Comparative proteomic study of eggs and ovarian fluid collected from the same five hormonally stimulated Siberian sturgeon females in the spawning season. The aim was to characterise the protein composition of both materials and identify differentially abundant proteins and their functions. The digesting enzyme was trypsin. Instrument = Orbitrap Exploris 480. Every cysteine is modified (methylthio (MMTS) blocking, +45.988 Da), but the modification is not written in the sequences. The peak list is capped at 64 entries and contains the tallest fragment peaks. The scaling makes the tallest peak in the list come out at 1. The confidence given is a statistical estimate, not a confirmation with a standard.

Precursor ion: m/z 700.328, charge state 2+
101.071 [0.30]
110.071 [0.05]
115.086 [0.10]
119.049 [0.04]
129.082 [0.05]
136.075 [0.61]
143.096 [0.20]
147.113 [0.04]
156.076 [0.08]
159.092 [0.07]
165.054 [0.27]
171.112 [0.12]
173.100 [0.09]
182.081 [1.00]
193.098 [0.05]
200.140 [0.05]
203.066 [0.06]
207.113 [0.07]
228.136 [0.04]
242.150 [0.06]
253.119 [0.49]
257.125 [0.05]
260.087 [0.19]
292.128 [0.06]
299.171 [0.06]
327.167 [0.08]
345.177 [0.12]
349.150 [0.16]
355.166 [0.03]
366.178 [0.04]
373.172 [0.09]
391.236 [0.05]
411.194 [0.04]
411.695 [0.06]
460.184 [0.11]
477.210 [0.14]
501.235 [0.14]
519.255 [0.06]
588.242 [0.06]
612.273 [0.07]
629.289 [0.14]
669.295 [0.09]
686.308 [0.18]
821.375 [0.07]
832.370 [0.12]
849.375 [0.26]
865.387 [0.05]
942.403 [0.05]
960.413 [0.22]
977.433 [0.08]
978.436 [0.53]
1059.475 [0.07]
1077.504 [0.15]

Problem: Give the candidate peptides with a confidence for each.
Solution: SDGLQQGYQVAAY (prob. 0.99)

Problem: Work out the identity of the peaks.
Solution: y1 = 182.081 | y2 = 253.119 | b2 = 203.066 | b3 = 260.087 | b4 = 373.172 | b5 = 501.235 | b6 = 629.289 | b7 = 686.308 | b8 = 849.375 | b9 = 977.433 | b9-NH3 = 960.413 | b10-NH3 = 1059.475 | a4 = 345.177 | a8 = 821.375 | int. GL = 171.112 | int. QV-CO = 200.140 | int. QV = 228.136 | int. LQ = 242.150 | int. QQ = 257.125 | int. YQ = 292.128 | int. GLQ = 299.171 | int. QGY = 349.150 | int. QQGY = 477.210 | Imm-Q = 101.071 | Imm-Y = 136.075

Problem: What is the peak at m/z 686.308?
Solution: m/z 686.308 corresponds to b7, i.e. the first 7 residues (SDGLQQG), charge 1+.

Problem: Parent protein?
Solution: Vitellogenin (EOD39_13742, A0A662YPA3, Acipenser ruthenus), residues 1070 to 1082 (other genes whose proteins hold it: 2).

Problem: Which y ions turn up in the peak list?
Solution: y1 and y2.

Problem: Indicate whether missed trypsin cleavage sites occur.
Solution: None were missed.